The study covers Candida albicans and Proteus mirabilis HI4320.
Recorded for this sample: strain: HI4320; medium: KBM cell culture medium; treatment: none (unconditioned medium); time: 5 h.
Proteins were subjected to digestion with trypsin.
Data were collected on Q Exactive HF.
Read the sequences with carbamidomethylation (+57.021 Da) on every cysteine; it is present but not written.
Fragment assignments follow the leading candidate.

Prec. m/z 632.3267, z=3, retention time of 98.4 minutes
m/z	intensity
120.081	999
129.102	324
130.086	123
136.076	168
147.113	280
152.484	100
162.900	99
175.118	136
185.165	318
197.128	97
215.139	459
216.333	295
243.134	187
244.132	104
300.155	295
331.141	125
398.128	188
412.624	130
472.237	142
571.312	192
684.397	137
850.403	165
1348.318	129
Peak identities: 147.113 y_1 | 244.132 b_2 | 472.237 b_4 | 571.312 b_5 | 684.397 b_6 | 129.102 y_1-H2O | 130.086 y_1-NH3 | 120.081 immonium F
Proposed peptides:
- KDIDVLFTDSTEAEAIK, probability 90%
Modifications: none
Molecular formula: C83H135N19O31
Error: +0.6 ppm
Measured neutral mass: 1893.958 Da